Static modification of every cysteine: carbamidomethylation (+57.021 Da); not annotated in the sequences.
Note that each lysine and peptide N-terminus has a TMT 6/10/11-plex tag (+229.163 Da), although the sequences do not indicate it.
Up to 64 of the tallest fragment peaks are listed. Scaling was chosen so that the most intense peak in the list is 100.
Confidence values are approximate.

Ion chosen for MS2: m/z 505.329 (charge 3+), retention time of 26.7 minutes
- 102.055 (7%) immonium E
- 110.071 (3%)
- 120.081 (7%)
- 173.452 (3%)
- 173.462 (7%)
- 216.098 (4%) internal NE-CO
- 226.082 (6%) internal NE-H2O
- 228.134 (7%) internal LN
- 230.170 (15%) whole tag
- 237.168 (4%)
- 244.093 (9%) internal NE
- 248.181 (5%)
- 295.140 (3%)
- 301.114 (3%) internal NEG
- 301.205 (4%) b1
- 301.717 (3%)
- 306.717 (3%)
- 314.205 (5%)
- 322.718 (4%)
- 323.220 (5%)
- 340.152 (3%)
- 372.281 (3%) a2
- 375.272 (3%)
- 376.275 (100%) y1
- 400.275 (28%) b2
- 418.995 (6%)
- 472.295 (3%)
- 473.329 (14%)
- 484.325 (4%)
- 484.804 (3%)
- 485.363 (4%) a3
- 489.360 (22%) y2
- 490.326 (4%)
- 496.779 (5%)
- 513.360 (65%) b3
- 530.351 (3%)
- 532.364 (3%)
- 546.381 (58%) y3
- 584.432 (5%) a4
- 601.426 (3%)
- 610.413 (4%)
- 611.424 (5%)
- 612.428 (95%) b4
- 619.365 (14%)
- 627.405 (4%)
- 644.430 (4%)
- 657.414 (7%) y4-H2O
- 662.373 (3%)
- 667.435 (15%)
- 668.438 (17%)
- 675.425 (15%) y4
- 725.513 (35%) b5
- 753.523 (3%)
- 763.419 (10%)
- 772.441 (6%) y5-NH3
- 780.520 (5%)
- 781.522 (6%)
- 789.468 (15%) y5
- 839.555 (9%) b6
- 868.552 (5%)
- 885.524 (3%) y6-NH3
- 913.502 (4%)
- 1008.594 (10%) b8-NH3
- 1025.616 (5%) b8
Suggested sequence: AVIVLNEGIK
Estimated confidence: 0.99
Other candidates: -
Mods: only the fixed ones | Elemental formula: C64[13C]8H126N14[15N]2O18 | Calculated mass: 1512.9645 Da | Intensity explained: 73% | Bonds covered: 9 of 9 | Organism: Homo sapiens

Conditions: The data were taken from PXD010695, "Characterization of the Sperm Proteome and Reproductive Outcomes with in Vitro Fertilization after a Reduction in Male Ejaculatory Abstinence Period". The sample was taken from Homo sapiens. Experimental condition: material: sperm from semen; clinical group: normal. The digest was prepared with trypsin. Acquisition details: instrument Orbitrap Fusion, fragmentation HCD.